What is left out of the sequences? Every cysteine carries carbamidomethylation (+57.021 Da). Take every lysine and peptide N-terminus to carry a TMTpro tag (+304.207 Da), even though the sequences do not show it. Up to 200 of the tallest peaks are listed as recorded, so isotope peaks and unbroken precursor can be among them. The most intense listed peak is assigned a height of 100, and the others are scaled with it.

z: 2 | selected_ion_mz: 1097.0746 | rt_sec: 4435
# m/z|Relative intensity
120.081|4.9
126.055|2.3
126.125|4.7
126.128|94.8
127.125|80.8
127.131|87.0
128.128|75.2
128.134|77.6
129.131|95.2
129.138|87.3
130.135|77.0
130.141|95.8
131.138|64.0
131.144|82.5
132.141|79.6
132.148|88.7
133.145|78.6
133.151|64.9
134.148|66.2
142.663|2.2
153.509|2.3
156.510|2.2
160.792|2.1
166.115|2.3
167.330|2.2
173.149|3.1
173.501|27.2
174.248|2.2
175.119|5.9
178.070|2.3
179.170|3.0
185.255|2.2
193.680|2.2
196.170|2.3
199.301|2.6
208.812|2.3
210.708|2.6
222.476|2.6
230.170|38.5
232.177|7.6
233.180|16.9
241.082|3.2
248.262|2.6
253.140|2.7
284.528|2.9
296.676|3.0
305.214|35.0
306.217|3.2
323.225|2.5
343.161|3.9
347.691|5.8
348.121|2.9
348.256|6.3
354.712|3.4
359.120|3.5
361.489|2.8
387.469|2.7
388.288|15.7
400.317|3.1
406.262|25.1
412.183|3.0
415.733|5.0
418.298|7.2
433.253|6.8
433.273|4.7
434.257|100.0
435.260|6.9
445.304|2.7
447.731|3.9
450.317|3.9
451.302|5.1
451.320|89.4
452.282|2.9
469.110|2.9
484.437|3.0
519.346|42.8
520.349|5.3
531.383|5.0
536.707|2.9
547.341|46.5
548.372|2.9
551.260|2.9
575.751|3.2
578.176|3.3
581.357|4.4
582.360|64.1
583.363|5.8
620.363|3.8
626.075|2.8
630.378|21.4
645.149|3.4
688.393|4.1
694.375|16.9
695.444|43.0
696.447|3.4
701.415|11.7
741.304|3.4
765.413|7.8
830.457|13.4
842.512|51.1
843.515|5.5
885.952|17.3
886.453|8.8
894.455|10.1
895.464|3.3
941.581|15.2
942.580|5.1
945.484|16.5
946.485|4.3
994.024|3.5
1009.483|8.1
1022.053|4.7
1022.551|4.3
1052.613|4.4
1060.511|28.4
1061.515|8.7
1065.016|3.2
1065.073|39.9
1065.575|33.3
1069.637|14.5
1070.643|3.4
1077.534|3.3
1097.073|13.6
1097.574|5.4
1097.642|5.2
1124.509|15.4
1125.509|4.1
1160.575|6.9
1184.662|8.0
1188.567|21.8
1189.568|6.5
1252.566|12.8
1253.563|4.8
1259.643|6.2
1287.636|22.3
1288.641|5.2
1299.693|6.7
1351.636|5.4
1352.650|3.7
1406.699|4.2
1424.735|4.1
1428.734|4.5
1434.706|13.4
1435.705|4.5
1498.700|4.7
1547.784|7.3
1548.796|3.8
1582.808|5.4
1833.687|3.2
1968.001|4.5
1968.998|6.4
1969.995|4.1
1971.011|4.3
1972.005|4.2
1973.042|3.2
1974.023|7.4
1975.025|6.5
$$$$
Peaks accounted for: 451.32: y1 +K, 582.36: y2 +M, 695.44: y3 +L, 842.51: y4 +F, 941.58: y5 +V, 1069.64: y6 +Q, 1184.66: y7 +D, 1299.69: y8 +D, 1428.73: y9 +E, 434.26: b1 +E, 547.34: b2 +I, 694.38: b3 +M[+15.9949], 765.41: b4 +A, 894.46: b5 +E, 1009.48: b6 +D, 1124.51: b7 +D, 1252.57: b8 +Q, 1351.64: b9 +V, 1498.70: b10 +F, 1052.61: y6-NH3, 1582.81: y11-CH4SO, 630.38: b3-CH4SO, 701.42: b4-CH4SO, 830.46: b5-CH4SO, 945.48: b6-CH4SO, 1060.51: b7-CH4SO, 1188.57: b8-CH4SO, 1287.64: b9-CH4SO, 1434.71: b10-CH4SO, 1547.78: b11-CH4SO, 406.26: a1, 519.35: a2, 1065.07: parent-CH4SO²⁺, 1097.07: parent²⁺, 343.16: int DQV, 348.12: int M[+15.9949]AE, 359.12: int DDQ, 120.08: immonium F, 305.21: cleaved tag, 126.13: reporter ion, 126.13: reporter ion, 127.13: reporter ion, 127.13: reporter ion, 128.13: reporter ion, 128.13: reporter ion, 129.13: reporter ion, 129.14: reporter ion, 130.14: reporter ion, 130.14: reporter ion, 131.14: reporter ion, 131.14: reporter ion, 132.14: reporter ion, 132.15: reporter ion, 133.15: reporter ion, 133.15: reporter ion, 134.15: reporter ion, 306.22: cleaved tag 13C, 435.26: b1 13C, 520.35: a2 13C, 583.36: y2 13C, 696.45: y3 13C, 843.52: y4 13C, 895.46: b5 13C, 942.58: y5 13C, 946.49: b6-CH4SO 13C, 1061.52: b7-CH4SO 13C, 1065.58: parent-CH4SO²⁺ 13C, 1070.64: y6 13C, 1097.57: parent²⁺ 13C, 1125.51: b7 13C, 1189.57: b8-CH4SO 13C, 1253.56: b8 13C, 1288.64: b9-CH4SO 13C, 1352.65: b9 13C, 1435.71: b10-CH4SO 13C, 1548.80: b11-CH4SO 13C
Best hit: EIM[+15.9949]AEDDQVFLMK
Estimated probability: 0.99
Also possible: none close
Modified residues: oxidation on M3 | Molecular formula: C84[13C]14H159N17[15N]4O30S2 | Bond coverage: 12 of 12 | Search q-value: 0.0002 | Protein match: Cytoplasmic dynein 1 light intermediate chain 1 (Dync1li1, Q9QXU8) | Protein positions: 366-378 | Species: Rattus norvegicus | Precursor neutral mass: 2192.135 Da

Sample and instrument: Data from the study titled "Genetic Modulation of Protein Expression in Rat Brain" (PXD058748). The sample was obtained from Rattus norvegicus. Enzyme used for proteolysis: trypsin. Spectra from Orbitrap Fusion, fragmentation method HCD.